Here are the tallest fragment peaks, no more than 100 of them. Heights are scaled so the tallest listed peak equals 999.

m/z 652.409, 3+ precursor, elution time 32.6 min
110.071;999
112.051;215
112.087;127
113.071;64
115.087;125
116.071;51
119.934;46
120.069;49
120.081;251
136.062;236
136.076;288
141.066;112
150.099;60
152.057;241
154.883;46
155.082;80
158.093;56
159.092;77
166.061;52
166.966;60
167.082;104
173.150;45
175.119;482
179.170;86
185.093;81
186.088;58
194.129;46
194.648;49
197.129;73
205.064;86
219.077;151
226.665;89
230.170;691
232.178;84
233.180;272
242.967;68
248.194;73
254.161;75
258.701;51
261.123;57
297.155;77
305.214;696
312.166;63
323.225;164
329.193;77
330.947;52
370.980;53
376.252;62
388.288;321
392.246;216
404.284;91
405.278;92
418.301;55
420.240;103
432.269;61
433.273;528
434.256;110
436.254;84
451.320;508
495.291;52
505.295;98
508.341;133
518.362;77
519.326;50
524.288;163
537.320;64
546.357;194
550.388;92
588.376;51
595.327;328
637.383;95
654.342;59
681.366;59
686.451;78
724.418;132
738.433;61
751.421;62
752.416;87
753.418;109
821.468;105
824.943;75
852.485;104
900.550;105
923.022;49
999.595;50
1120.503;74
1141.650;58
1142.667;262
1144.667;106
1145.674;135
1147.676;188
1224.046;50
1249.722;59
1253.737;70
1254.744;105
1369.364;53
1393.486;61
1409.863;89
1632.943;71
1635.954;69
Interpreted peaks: 451.320 y1 +K[TMTpro], 508.341 y2 +G, 637.383 y3 +E, 724.418 y4 +S, 1409.863 y8, 433.273 b1 +[TMTpro]-Q, 546.357 b2 +L, 405.278 a1, 518.362 a2, 305.214 cleaved tag
Best hit: [TMTpro]-QLPGVK[TMTpro]SEGK[TMTpro] (0.90)
Elemental formula: C69[13C]21H154N16[15N]6O24
Matched intensity: 19%
Backbone bonds with an ion: 6 of 9
Protein match: Poly [ADP-ribose] polymerase 1 (PARP1, P09874)
Residues: 198-207
Precursor neutral mass: 1954.205 Da
Stretches of unproven order: P3-K6

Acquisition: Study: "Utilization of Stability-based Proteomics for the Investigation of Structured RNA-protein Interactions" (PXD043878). organism=Homo sapiens. Experimental condition: strain: LNCaP; material: nuclear lysate. The proteins were cleaved with trypsin. Setup: Orbitrap Exploris 480, HCD.